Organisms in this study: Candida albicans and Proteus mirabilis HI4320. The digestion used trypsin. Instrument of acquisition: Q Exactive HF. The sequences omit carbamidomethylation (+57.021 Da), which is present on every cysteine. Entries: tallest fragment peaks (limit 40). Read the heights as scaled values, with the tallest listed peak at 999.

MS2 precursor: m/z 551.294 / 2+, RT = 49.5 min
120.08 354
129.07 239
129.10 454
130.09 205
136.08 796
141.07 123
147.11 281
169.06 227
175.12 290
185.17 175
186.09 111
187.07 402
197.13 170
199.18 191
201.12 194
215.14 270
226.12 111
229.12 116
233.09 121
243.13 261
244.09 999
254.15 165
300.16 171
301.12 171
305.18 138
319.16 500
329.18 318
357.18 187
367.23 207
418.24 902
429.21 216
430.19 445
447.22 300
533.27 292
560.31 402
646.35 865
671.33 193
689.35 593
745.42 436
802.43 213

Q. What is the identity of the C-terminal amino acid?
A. Lysine (K)

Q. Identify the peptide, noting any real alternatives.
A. EGLIEIQGDK (confidence 99%)

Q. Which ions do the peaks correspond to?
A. 129.10: y1-18 | 130.09: y1-17 | 147.11: y1 | 169.06: b2-18 | 187.07: b2 | 300.16: b3 | 301.12: int QGD | 319.16: y3 | 429.21: y4-18 | 430.19: y4-17 | 447.22: y4 | 560.31: y5 | 671.33: y6-18 | 689.35: y6 | 802.43: y7
Apparently also in the isolation window: AGDLVIDGSVR (2+), giving 129.07: b2 | 175.12: y1 | 244.09: b3 | 357.18: b4 | 418.24: y4 | 533.27: y5 | 646.35: y6 | 745.42: y7